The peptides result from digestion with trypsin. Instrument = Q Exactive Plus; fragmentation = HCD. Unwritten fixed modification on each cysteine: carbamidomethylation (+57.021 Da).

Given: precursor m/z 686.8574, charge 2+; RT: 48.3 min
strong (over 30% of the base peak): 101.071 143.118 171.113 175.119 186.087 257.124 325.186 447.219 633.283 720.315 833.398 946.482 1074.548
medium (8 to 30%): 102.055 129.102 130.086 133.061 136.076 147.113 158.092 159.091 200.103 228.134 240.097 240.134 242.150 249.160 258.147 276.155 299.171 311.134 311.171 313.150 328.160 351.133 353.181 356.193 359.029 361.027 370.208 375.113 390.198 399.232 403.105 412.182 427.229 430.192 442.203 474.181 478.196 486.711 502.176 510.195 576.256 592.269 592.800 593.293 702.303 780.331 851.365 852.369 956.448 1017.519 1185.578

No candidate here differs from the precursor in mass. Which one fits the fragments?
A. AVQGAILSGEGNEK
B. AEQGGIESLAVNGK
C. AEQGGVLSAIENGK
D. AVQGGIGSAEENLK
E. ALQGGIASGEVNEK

AVQGAILSGEGNEK, candidate A.

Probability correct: 0.99
Annotation:
147.113 y1
276.155 y2
390.198 y3
447.219 y4
576.256 y5
633.283 y6
720.315 y7
833.398 y8
946.482 y9
1017.519 y10
1074.548 y11
171.113 b2
299.171 b3
356.193 b4
427.229 b5
129.102 y1-H2O
130.086 y1-NH3
258.147 y2-H2O
430.192 y4-NH3
702.303 y7-H2O
1185.578 y12-NH3
592.800 y12-H2O^2
593.293 y12-NH3^2
143.118 a2
399.232 a5
158.092 int. QG-CO
186.087 int. QG
228.134 int. VQ
242.150 int. GAI
257.124 int. QGA
370.208 int. QGAI
101.071 immonium Q
102.055 immonium E